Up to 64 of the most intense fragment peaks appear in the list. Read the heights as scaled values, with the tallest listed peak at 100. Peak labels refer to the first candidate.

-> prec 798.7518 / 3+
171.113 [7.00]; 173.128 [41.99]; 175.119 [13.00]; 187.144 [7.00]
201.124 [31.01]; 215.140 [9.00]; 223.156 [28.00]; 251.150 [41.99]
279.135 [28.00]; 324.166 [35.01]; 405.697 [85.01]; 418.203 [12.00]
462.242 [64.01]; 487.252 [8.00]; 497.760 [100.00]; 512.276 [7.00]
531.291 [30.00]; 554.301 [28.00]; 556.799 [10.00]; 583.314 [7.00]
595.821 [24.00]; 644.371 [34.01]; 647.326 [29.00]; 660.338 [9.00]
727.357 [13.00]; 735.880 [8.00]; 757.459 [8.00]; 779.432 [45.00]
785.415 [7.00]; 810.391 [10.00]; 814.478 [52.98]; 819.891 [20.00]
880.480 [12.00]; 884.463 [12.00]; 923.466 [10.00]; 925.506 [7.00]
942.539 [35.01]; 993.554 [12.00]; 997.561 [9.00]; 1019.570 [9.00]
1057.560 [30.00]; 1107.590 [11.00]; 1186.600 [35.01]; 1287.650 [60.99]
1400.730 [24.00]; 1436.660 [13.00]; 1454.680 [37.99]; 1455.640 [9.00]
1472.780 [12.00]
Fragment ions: 497.76 (b9++), 405.70 (b7++), 462.24 (b8++), 1287.65 (y11), 814.48 (y7), 251.15 (b2), 324.17 (b6++), 942.54 (y8), 1186.60 (y10), 644.37 (y5), 531.29 (y4), 1057.56 (y9), 647.33 (b6), 223.16 (a2), 554.30 (b10++), 595.82 (b11-H2O++), 1400.73 (y12), 175.12 (y1), 418.20 (y3), 1107.59 (b10), 810.39 (b7), 923.47 (b8), 215.14 (internal LT), 660.34 (b12-H2O++), 757.46 (y6), 171.11 (internal GL), 187.14 (internal LT-CO), 925.51 (y8-NH3)
Rank 1: HLTTGHYLALTEDQGLLLQDR [99%]
Modifications: none
Chemical formula: C105H168N30O34
Calculated mass: 2393.2339 Da
Error: -0.1 ppm
Matched intensity: 70%
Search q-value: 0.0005
From protein: Ryanodine receptor 3 (Ryr3, A2AGL3)
Protein positions: 288-308
Organism: Mus musculus
Precursor neutral mass: 2393.234 Da

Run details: The sample was sourced from Mus musculus. Digestion was done with trypsin. For these measurements the instrument was Q Exactive.